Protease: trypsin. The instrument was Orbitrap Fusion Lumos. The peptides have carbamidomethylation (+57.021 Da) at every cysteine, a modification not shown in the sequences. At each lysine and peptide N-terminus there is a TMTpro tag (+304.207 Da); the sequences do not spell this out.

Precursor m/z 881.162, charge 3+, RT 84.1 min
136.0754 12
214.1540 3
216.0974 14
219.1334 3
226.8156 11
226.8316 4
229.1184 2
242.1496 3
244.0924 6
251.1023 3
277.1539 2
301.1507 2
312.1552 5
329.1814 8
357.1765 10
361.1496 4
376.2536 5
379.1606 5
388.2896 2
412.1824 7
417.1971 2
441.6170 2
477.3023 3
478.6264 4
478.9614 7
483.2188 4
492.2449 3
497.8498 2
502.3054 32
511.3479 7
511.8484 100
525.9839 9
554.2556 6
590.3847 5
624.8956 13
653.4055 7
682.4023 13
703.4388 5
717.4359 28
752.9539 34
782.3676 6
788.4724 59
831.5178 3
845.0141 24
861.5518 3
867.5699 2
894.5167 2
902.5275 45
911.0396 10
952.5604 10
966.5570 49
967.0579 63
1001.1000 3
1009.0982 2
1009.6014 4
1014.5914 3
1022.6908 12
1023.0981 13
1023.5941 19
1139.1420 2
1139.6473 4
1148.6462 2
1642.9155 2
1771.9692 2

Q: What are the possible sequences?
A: ATLKPEGQAALDQLYSQLS 0.99

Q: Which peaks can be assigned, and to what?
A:
immonium Y 136.08
int. QL-CO 214.15
int. SQ 216.10
y2 219.13
int. LD 229.12
int. QL 242.15
int. DQ 244.09
int. YS 251.10
int. LY 277.15
y3-H2O 329.18
int. LDQ 357.18
int. YSQ-H2O 361.15
b1 376.25
int. YSQ 379.16
int. PEGQ 412.18
y4-NH3 417.20
b2 477.30
int. PEGQA 483.22
int. QLYS 492.24
b4 2+ 511.85
int. PEGQAA 554.26
b3 590.38
b6 2+ 624.90
b7 2+ 653.41
b8 2+ 717.44
b9 2+ 752.95
b10 2+ 788.47
b11 2+ 845.01
b12 2+ 902.53
b13 2+ 966.56
b13 2+ isotope 967.06
b14-NH3 2+ 1014.59
b4 1022.69
b14 2+ 1023.10
b14 2+ isotope 1023.59
b16-H2O 2+ 1139.14
b16-H2O 2+ isotope 1139.65

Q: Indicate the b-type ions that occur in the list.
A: b1, b2, b3, b4, b6, b7, b8, b9, b10, b11, b12, b13 and b14.

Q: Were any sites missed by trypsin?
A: Missed cleavages: none.